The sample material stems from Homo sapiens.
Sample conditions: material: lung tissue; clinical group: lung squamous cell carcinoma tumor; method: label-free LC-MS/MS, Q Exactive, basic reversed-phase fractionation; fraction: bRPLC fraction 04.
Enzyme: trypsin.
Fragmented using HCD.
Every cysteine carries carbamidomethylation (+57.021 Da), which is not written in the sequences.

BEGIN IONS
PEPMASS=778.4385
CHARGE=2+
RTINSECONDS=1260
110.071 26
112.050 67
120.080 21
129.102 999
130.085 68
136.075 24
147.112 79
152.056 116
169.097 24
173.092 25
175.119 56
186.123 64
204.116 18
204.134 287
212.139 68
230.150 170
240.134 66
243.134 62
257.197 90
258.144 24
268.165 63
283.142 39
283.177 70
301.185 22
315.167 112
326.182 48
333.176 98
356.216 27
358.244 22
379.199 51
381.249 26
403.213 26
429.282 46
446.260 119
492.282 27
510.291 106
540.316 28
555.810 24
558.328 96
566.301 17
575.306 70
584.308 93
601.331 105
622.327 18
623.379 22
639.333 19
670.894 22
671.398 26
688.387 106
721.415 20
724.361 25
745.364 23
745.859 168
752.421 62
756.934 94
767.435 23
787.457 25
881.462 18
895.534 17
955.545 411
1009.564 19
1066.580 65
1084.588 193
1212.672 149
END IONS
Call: [Carbamyl]-ATKKEPAVLELEGK (99%)
PTMs: carbamylation on the N-terminus
Formula: C68H118N18O23
Theoretical neutral mass: 1554.8617 Da
Precursor error: +0.5 ppm
Matched intensity: 76%
Bond coverage: 12 of 13
Protein: Adenylyl cyclase-associated protein 1 (CAP1, Q01518)
Order not fixed by the main ion series: P6-A7
Fragment assignments: 147.112 -> y1 | 204.134 -> y2 | 333.176 -> y3 | 446.260 -> y4 | 575.306 -> y5 | 688.387 -> y6 | 787.457 -> y7 | 955.545 -> y9 | 1084.588 -> y10 | 1212.672 -> y11 | 670.894 -> y12^2 | 721.415 -> y13^2 | 601.331 -> b5 | 555.810 -> b10^2 | 129.102 -> y1-18 | 130.085 -> y1-17 | 186.123 -> y2-18 | 315.167 -> y3-18 | 1066.580 -> y10-18 | 326.182 -> b3-18 | 584.308 -> b5-17 | 169.097 -> int PA | 212.139 -> int TK-18 | 230.150 -> int TK | 240.134 -> int KE-18 | 243.134 -> int LE | 257.197 -> int KK | 258.144 -> int KE | 268.165 -> int PAV | 356.216 -> int LEL | 358.244 -> int TKK | 381.249 -> int PAVL | 510.291 -> int PAVLE | 623.379 -> int PAVLEL | 671.398 -> y12^2 13C